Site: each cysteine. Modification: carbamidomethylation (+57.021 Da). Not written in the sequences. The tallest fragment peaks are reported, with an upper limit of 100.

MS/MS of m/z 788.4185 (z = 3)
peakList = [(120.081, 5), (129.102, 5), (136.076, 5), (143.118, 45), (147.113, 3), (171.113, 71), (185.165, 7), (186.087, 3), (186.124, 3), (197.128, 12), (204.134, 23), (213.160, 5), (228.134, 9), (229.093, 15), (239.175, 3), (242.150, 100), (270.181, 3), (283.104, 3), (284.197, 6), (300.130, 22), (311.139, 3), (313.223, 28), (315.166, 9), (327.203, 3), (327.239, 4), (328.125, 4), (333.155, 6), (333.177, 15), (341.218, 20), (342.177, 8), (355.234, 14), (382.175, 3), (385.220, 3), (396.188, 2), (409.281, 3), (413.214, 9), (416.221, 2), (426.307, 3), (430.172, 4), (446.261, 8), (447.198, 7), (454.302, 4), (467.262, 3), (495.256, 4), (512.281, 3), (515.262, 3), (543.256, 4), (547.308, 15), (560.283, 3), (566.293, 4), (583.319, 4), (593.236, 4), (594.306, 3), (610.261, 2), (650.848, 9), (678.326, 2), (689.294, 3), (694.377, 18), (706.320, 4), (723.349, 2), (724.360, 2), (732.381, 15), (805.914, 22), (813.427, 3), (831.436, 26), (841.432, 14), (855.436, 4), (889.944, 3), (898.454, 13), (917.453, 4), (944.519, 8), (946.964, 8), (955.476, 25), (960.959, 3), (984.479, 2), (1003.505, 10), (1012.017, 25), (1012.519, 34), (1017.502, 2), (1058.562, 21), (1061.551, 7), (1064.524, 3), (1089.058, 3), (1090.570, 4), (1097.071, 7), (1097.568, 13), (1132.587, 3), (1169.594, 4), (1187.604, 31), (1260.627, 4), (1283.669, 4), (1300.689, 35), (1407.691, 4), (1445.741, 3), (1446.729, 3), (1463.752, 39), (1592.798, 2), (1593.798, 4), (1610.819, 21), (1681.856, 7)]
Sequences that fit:
1. VAAVLNNAFYLENLHFTIEGK (99%)
Modified residues: none
Molecular formula: C110H167N27O31
Monoisotopic mass: 2362.2321 Da
Backbone bonds with an ion: 20 of 20
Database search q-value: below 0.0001
From protein: Teneurin-3 (TENM3, Q9P273)
Position in protein: 2524-2544
Organism: Homo sapiens
Precursor neutral mass: 2362.234 Da
Peak labels: 120.081 is immonium F, 129.102 is y1-H2O, 136.076 is immonium Y, 143.118 is a2, 147.113 is y1, 171.113 is b2, 185.165 is VL-CO internal, 186.087 is NA internal, 186.124 is y2-H2O, 204.134 is y2, 213.160 is VL internal, 228.134 is LN internal, 229.093 is NN internal, 242.150 is b3, 284.197 is AVL internal, 300.130 is NNA internal, 311.139 is FY internal, 313.223 is a4, 315.166 is y3-H2O, 327.203 is VLN internal, 333.155 is NAF internal, 333.177 is y3, 341.218 is b4, 342.177 is LNN internal, 355.234 is AAVL internal, 382.175 is AFY internal, 413.214 is LNNA internal, 416.221 is y7++, 426.307 is a5, 446.261 is y4, 447.198 is NNAF internal, 454.302 is b5, 547.308 is y5, 594.306 is y10++, 650.848 is y11++, 694.377 is y6, 732.381 is y12++, 805.914 is y13++, 813.427 is y7-H2O, 831.436 is y7, 841.432 is y14++, 889.944 is y15-NH3++, 898.454 is y15++, 944.519 is y8, 946.964 is y16-NH3++, 955.476 is y16++, 1003.505 is y17-NH3++, 1012.017 is y17++, 1012.519 is y17++ M+1, 1058.562 is y9, 1061.551 is y18++, 1097.071 is y19++, 1097.568 is y19++ M+1, 1132.587 is y20++, 1169.594 is y10-H2O, 1187.604 is y10, 1283.669 is y11-NH3, 1300.689 is y11, 1445.741 is y12-H2O, 1446.729 is y12-NH3, 1463.752 is y12, 1592.798 is y13-H2O, 1593.798 is y13-NH3, 1610.819 is y13, 1681.856 is y14

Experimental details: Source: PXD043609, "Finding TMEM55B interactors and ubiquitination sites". The sample derives from Homo sapiens. Sample details: strain: U2OS; material: cells; genotype: overexpression of TMEM55B-GFP; extract: GFP immunoprecipitation, gel bands. The sample was digested using trypsin. How were the spectra acquired? On Orbitrap Fusion Lumos, using HCD.